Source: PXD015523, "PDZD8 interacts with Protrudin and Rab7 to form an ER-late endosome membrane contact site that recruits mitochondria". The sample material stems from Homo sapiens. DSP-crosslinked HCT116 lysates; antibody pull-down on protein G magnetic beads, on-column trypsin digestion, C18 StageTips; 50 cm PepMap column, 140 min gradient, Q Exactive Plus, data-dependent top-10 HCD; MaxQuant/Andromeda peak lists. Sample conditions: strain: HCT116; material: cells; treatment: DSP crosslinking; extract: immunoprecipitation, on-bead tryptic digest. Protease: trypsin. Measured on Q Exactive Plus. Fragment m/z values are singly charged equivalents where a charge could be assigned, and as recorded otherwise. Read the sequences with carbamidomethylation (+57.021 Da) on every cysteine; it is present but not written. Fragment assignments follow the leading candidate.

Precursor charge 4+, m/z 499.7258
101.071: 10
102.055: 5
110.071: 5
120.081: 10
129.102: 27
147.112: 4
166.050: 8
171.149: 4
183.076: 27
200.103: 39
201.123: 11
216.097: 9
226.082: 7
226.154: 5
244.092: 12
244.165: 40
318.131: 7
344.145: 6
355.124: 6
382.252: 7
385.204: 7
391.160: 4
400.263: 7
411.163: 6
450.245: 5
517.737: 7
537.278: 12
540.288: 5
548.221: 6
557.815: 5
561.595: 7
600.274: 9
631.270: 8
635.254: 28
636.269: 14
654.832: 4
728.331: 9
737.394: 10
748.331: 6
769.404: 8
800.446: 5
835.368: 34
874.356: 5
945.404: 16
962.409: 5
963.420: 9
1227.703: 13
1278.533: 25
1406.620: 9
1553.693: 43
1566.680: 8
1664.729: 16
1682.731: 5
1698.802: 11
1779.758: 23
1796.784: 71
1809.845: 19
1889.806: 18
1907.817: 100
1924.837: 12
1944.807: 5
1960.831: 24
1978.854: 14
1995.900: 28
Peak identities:
y1+ +K: 147.112
y2+ +P: 244.165
y3+ +S[Phospho]: 411.163
y4+ +H: 548.221
y5+ +S: 635.254
y5++: 318.131
y6+ +L: 748.331
y7+ +S: 835.368
y8+ +Q: 963.420
y9++ +A: 517.737
y11+ +DE: 1278.533
y12+ +K: 1406.620
y13+ +F: 1553.693
y14+ +E: 1682.731
y15+ +N: 1796.784
y16+ +Q: 1924.837
b2+ +AQ: 200.103
b8+: 962.409
y1-H2O+: 129.102
y2-H2O+: 226.154
y4-H3PO4+: 450.245
y5-H3PO4+: 537.278
y7-H3PO4+: 737.394
y12-H3PO4++: 654.832
y14-H2O+: 1664.729
y15-H3PO4+: 1698.802
y15-NH3+: 1779.758
y16-NH3+: 1907.817
b2-NH3+: 183.076
b8-NH3+: 945.404
int(SL): 201.123
int(QS): 216.097
int(NE-H2O): 226.082
int(NE): 244.092
int(NEF): 391.160
Imm-Q: 101.071
Imm-E: 102.055
Imm-H: 110.071
Imm-F: 120.081
Leading candidate: AQNEFKDEAQSLSHS[Phospho]PK (confidence 99%)
Mods: phosphorylation on S15
Chemical formula: C81H127N24O33P
Precursor error: +0.3 ppm
Bonds covered: 15 of 16
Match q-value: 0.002
Taxon: Homo sapiens